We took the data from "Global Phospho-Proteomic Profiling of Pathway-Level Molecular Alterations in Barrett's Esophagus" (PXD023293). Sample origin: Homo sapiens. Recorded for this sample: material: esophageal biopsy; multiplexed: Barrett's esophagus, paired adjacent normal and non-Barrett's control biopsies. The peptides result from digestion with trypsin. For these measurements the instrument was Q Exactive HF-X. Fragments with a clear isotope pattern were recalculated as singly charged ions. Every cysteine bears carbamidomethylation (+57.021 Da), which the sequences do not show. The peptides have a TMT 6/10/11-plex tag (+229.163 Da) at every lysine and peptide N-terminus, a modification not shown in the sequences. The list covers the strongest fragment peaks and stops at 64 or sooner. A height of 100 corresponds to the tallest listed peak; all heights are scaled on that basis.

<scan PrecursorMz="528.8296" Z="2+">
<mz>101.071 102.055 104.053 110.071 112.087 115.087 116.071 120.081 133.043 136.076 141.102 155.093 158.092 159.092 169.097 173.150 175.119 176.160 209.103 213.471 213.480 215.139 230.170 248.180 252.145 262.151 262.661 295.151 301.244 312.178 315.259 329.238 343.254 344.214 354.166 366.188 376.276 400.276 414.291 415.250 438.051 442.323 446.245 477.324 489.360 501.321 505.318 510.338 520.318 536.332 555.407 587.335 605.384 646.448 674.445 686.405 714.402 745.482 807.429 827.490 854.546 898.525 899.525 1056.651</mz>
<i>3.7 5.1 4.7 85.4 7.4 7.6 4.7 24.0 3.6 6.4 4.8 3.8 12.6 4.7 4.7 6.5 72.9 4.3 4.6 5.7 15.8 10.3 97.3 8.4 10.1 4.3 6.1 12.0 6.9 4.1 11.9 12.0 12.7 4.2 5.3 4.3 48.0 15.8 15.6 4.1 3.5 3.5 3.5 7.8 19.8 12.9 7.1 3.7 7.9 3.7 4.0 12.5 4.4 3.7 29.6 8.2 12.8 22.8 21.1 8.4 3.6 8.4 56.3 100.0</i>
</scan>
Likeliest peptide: LALFAHR
Match confidence: 0.90
Modifications: only the fixed ones | Molecular formula: C47[13C]4H82N13[15N]O10 | Share of listed intensity explained: 56% | Protein: Vacuolar protein sorting-associated protein 35 (VPS35, Q96QK1) | Location: 306-312 | Measured neutral mass: 1055.645 Da | Stretches of unproven order: L3-F4
Peak identities:
y1	175.119
y2	312.178
y6	714.402
b1	343.254
b2	414.291
b4	674.445
b5	745.482
y1-NH3	158.092
y2-NH3	295.151
y3-NH3	366.188
a1	315.259
a4	646.448
p-NH3 2+	520.318
p	1056.651
imm(H)	110.071
imm(R-NH3)	112.087
imm(F)	120.081
tag ion	230.170